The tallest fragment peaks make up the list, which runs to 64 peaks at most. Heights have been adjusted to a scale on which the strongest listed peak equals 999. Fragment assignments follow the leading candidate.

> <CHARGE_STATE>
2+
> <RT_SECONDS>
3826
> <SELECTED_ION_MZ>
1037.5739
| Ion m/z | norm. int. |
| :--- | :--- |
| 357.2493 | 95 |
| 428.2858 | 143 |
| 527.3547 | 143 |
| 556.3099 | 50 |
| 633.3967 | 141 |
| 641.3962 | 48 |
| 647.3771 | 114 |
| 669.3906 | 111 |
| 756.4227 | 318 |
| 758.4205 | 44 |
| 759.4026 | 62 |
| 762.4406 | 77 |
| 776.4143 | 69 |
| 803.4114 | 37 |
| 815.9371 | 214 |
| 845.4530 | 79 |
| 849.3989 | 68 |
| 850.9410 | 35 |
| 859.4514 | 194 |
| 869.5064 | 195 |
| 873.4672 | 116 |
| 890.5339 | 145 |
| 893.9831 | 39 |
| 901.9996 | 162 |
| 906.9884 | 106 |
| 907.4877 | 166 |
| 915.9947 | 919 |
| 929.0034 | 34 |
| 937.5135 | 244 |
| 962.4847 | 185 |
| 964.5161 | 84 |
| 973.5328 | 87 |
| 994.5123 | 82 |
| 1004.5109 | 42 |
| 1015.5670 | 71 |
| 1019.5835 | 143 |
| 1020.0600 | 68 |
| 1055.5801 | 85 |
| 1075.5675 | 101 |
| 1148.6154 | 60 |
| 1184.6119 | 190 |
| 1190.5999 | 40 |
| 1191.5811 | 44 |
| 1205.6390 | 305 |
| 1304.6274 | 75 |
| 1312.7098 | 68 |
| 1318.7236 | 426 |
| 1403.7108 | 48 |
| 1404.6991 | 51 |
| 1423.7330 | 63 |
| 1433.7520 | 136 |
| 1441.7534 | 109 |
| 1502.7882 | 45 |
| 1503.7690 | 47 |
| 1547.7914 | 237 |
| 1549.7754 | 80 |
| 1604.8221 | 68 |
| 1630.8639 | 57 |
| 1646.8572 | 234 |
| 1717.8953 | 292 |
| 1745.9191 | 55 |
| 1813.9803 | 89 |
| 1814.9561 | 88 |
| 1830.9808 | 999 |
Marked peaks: 357.2493 is y3; 428.2858 is b4; 527.3547 is b5; 633.3967 is y5; 641.3962 is b6; 756.4227 is b7; 762.4406 is y6; 850.9410 is b15-17^2+; 859.4514 is b15^2+; 869.5064 is b8; 873.4672 is y15^2+; 890.5339 is y7; 906.9884 is b16-18^2+; 907.4877 is b16-17^2+; 915.9947 is b16^2+; 929.0034 is y16-17^2+; 937.5135 is y16^2+; 964.5161 is b17^2+; 1019.5835 is y8; 1055.5801 is b10; 1148.6154 is y9; 1184.6119 is b11; 1205.6390 is y10; 1312.7098 is b12; 1318.7236 is y11; 1423.7330 is b13-18; 1433.7520 is y12; 1441.7534 is b13; 1547.7914 is y13; 1604.8221 is b14; 1646.8572 is y14; 1717.8953 is b15; 1745.9191 is y15; 1830.9808 is b16
Proposed peptides:
- TVKVVNDLGEEKEYIIPK (0.99)
PTMs: none | Chemical formula: C94H156N22O30 | Monoisotopic mass: 2073.1358 Da | Precursor error: -1.2 ppm | Intensity explained: 74% | Cleavages seen: 16 of 17 | Measured neutral mass: 2073.133 Da

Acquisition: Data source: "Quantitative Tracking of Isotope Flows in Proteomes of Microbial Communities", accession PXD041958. Recorded for this sample: organism: acid mine drainage microbial community; material: biofilm; time: time point 0; setting: laboratory bioreactor, 40 °C, aerobic. The protease here was trypsin. MS/MS on LTQ Orbitrap Velos, fragmentation by CID.